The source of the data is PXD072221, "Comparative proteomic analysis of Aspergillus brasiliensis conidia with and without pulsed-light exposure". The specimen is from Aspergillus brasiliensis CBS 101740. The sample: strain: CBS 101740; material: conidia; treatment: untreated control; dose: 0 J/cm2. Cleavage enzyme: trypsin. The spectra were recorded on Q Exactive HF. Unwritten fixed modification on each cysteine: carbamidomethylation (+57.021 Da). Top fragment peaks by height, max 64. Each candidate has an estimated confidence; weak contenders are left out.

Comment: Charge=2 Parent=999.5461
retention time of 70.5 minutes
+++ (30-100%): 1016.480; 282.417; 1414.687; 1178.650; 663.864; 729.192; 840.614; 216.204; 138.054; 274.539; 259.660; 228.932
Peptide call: KLGATIWLVPEDICQVR (weak, 60%); something else (weak, 40%)
Measured neutral mass: 1997.078 Da
Annotation: 1016.480 is y8, 1414.687 is y11